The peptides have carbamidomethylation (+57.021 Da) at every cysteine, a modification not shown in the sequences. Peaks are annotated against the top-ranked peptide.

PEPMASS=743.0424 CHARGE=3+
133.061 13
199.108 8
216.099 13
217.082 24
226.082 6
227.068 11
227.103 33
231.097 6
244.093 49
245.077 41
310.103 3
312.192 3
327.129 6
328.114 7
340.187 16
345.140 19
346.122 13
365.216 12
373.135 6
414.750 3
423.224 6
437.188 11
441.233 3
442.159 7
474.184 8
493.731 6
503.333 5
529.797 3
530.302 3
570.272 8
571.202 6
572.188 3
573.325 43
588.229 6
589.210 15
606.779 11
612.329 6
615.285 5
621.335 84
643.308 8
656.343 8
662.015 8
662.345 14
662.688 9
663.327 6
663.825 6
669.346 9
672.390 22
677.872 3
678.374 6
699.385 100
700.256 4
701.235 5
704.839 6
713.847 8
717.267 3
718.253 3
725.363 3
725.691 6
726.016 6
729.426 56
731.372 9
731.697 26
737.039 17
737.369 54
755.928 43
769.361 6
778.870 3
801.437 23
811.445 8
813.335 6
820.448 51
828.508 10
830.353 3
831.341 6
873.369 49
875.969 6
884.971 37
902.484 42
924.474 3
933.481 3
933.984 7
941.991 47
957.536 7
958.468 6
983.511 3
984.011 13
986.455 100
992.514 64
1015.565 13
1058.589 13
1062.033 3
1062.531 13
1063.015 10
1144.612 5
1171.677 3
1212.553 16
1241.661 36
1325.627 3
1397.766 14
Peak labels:
503.33  y4
729.43  y6
365.22  y6++
414.75  y7++
957.54  y8
1058.59  y9
529.80  y9++
1171.68  y10
1397.77  y12
699.39  y12++
755.93  y13++
820.45  y14++
884.97  y15++
941.99  y16++
992.51  y17++
662.02  y17+++
244.09  b2
345.14  b3
588.23  b5
717.27  b6
830.35  b7
811.45  y14-H2O++
875.97  y15-H2O++
933.48  y16-NH3++
983.51  y17-H2O++
984.01  y17-NH3++
226.08  b2-H2O
227.07  b2-NH3
327.13  b3-H2O
328.11  b3-NH3
442.16  b4-NH3
571.20  b5-NH3
216.10  a2
737.04  precursor-H2O+++
737.37  precursor-NH3+++
199.11  internal-PE-CO
217.08  internal-ES
227.10  internal-PE
231.10  internal-TE
340.19  internal-ELP
373.14  internal-NEE
441.23  internal-PEIT
474.18  internal-TNEE
669.35  internal-PEITEV
530.30  y9++ M+1
662.35  y17+++ M+1
933.98  y16-NH3++ M+1
Candidates, best first:
- DQTNEELPEITEVPESIKR | 0.99
Modifications: none; Chemical formula: C94H155N25O37; Calculated monoisotopic mass: 2226.1016 Da; Matched intensity: 52%; Bond coverage: 12 of 18; Protein: CMT1A duplicated region transcript 15 protein (CDRT15, Q96T59); Residues: 127-145; Species: Homo sapiens; Measured neutral mass: 2226.105 Da; Residues whose order the peaks leave open: D1-Q2, P8-E9, P14-E15, S16-R19

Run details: This sample is of Homo sapiens origin. Proteins were cut into peptides with trypsin. Ion dissociation was performed by HCD.